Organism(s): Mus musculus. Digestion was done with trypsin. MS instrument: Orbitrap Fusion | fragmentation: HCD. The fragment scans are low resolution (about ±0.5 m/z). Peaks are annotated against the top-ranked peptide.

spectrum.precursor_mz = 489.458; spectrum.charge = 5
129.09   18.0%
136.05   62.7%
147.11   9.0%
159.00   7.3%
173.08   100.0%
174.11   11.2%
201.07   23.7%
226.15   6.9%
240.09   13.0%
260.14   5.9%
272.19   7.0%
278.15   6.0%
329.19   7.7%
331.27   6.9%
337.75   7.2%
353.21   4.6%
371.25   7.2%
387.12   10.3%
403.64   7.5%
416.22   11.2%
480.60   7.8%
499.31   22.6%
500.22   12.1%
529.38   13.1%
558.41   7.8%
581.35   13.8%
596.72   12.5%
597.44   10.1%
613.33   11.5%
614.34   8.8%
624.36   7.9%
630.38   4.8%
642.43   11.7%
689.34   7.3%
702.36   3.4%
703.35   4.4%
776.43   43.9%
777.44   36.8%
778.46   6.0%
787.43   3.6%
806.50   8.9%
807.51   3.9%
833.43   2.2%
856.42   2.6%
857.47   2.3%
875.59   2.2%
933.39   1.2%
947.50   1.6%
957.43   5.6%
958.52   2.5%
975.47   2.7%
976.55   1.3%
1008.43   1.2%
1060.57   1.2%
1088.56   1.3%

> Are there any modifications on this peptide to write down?
No, there is none to report.

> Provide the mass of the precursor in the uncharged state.
2442.254 Da. Working: subtract the proton mass 1.00728 from the m/z, then multiply by 5.

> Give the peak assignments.
147.11 (y1); 260.14 (y2); 581.35 (y5); 806.50 (y7); 596.72 (y11^2); 624.36 (b6); 787.43 (b7); 975.47 (b9); 1088.56 (b10); 856.42 (b8-H2O); 957.43 (b9-H2O); 129.09 (y1-H2O or b2^2); 776.43 (y14-H2O^2 or y21-H2O^3); 136.05 (imm(Y)); 807.51 (y7 iso1); 976.55 (b9 iso1)

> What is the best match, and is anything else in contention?
VRSPPSYSTLYPSSDPKPSHLK
Conf.: 99%
Alternative assignments: none

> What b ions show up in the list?
b6, b7, b9 and b10.

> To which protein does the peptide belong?
Synaptopodin (Synpo, Q8CC35), residues 565 to 586.